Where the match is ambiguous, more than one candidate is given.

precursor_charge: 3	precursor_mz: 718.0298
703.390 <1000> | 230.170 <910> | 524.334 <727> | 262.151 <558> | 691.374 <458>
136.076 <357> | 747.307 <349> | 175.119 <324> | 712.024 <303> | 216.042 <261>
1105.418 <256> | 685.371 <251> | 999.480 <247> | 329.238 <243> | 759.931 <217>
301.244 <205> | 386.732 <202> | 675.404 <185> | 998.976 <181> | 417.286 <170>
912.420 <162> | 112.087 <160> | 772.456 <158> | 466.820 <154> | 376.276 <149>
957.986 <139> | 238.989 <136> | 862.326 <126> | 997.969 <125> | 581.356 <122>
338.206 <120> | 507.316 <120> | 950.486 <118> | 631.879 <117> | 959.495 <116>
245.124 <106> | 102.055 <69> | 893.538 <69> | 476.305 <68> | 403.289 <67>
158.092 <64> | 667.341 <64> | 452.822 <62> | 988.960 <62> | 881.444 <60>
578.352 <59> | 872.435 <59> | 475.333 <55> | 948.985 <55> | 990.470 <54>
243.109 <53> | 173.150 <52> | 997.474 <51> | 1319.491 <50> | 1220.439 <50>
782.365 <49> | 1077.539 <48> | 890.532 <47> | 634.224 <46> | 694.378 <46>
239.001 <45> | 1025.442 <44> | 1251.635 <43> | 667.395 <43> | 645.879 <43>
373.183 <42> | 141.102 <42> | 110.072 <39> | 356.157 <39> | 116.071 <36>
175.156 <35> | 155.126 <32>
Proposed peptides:
* [TMT6plex]-VFK[TMT6plex]VDNEDIY[Phospho]ESR | secure
PTMs: a TMT 6/10/11-plex tag on the N-terminus, a TMT 6/10/11-plex tag on K3 and phosphorylation on Y10 | Elemental formula: C87[13C]8H149N20[15N]2O32P | Calculated monoisotopic mass: 2151.0655 Da | Explained intensity: 66% | Bond coverage: 12 of 12 | Protein match: Tyrosine-protein kinase FRK (FRK, P42685) | Protein positions: 378-390 | Protein's organism: Homo sapiens | Observed mass: 2151.068 Da | Order taken from the database: none
Assignments:
703.390 → b(8)++
230.170 → whole tag
524.334 → b(5)++
262.151 → y(2)
136.076 → Imm-Y
747.307 → y(5)
175.119 → y(1)
712.024 → parent-H2O+++
216.042 → Imm-Y(ph)
1105.418 → y(8)
685.371 → parent-H3PO4+++
329.238 → b(1)
759.931 → b(9)++
301.244 → a(1)
417.286 → b(3)++
912.420 → y(12)++
112.087 → Imm-R-NH3
466.820 → b(4)++
862.326 → y(6)
581.356 → b(6)++
245.124 → y(2)-NH3
102.055 → Imm-E
476.305 → b(2)
158.092 → y(1)-NH3
881.444 → b(10)++
872.435 → b(10)-H2O++
1220.439 → y(9)
634.224 → y(4)
694.378 → b(8)-H2O++
645.879 → b(7)++
373.183 → y(3)-H2O

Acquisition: This sample is of Homo sapiens origin. Recorded for this sample: material: epithelial cells; health: HER2-positive breast cancer; extract: phosphotyrosine immunoprecipitation and IMAC phosphopeptide enrichment. Proteins were subjected to digestion with trypsin. Peptides were fragmented with HCD and the spectra were recorded on Q Exactive.